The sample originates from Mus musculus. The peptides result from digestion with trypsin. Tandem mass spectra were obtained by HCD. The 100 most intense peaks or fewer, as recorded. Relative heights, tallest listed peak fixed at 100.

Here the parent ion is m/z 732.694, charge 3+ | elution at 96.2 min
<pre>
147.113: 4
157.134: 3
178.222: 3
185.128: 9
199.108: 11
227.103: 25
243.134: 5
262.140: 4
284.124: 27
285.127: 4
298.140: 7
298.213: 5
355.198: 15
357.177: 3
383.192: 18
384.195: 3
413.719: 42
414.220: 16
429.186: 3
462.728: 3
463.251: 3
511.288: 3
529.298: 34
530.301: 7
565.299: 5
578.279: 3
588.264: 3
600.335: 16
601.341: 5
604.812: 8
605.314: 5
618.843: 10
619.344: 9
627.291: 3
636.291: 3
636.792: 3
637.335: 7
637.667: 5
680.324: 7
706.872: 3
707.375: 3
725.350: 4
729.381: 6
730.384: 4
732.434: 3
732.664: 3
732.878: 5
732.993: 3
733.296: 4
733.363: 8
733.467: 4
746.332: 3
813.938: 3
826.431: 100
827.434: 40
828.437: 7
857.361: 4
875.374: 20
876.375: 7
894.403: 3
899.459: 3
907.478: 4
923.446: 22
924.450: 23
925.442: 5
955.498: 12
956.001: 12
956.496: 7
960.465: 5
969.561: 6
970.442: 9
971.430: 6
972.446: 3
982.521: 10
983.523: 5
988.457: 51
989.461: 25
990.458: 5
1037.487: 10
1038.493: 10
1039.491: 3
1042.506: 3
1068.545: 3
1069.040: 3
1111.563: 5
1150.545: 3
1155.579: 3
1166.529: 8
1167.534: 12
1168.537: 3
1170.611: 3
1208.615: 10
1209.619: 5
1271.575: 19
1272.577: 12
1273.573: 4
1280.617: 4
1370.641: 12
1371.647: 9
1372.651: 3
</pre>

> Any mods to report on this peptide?
None to report.

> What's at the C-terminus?
Lysine (K)

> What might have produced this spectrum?
KSDQEGTELPEGVPEAPGIDK
Conf.: confident
Also possible: none

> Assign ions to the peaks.
- y8, 826.43
- b9, 988.46
- y8²⁺, 413.72
- y8 iso1, 827.43
- y5, 529.30
- int(PEG), 284.12
- b9 iso1, 989.46
- int(PE), 227.10
- y18-H2O²⁺, 924.45
- b8, 875.37
- b12, 1271.58
- int(PEGV), 383.19
- y6, 600.34
- y8²⁺ iso1, 414.22
- b12 iso1, 1272.58
- b13, 1370.64
- b2-NH3, 199.11
- y12, 1208.62
- y10, 982.52
- b13 iso1, 1371.65
- b9-H2O, 970.44
- y12²⁺, 604.81
- int(PEA), 298.14
- b8 iso1, 876.38
- y5 iso1, 530.30
- y8 iso2, 828.44
- y7, 729.38
- b9-NH3, 971.43
- y12 iso1, 1209.62
- b9 iso2, 990.46
- y6 iso1, 601.34
- int(EL), 243.13
- int(PEAPGI), 565.30
- y10 iso1, 983.52
- y12²⁺ iso1, 605.31
- y11, 1111.56
- a9, 960.47
- y2, 262.14
- b12 iso2, 1273.57
- y1, 147.11
- int(PEG) iso1, 285.13
- y7 iso1, 730.38
- b8-H2O, 857.36
- b14-H2O²⁺, 725.35
- int(PEGV) iso1, 384.20
- b12²⁺, 636.29
- b8-H2O²⁺, 429.19
- y9²⁺, 463.25
- b12-H2O²⁺, 627.29
- b5, 588.26
- y5-H2O, 511.29
- b12²⁺ iso1, 636.79
- b13 iso2, 1372.65
- b7, 746.33

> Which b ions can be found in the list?
b5, b7, b8, b9, b12 and b13.

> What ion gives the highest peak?
The signal at m/z 826.431 is annotated y8: the last 8 residues (PEAPGIDK), charge 1+.